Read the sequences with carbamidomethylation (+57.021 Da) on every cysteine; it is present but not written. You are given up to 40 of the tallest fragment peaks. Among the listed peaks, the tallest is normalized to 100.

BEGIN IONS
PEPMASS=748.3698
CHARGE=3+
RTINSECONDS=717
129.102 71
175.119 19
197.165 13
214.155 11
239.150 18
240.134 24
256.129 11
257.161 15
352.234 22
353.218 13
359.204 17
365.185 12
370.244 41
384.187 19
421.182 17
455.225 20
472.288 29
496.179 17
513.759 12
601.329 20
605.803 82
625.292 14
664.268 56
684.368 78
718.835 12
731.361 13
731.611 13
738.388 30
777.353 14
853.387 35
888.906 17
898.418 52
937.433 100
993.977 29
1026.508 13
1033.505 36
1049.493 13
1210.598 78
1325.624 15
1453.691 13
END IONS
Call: KQLPAHDQDPSKCHELSPR
Probability: 99%
Formula: C94H151N31O31S; Precursor mass error: -1.7 ppm; Share of listed intensity explained: 76%; Source protein: Testin (TES, Q9UGI8); Location: 152-170; Organism: Homo sapiens
Marked peaks:
175.119: y1
239.150: b2-H2O
240.134: b2-NH3
257.161: b2
352.234: b3-H2O
353.218: b3-NH3
359.204: y3
370.244: b3
421.182: int. PAHD
472.288: y4
496.179: int. HDQD
513.759: y8^2
601.329: y5
605.803: y10^2
625.292: y16^3
664.268: int. PAHDQD
718.835: y12-NH3^2
738.388: y6
853.387: y14^2
888.906: y15^2
898.418: y7
937.433: y16^2
993.977: y17^2
1026.508: y8
1033.505: b9
1049.493: y18-NH3^2
1210.598: y10
1325.624: y11
1453.691: y12

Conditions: Taxon: Homo sapiens. Recorded for this sample: clinical group: histologically normal; time: adult; material: natural killer cells; extract: basic reversed-phase peptide fractionation; method: basic reversed-phase fractionation, LTQ Orbitrap Elite; fraction: 17. Method used for fragmentation: HCD.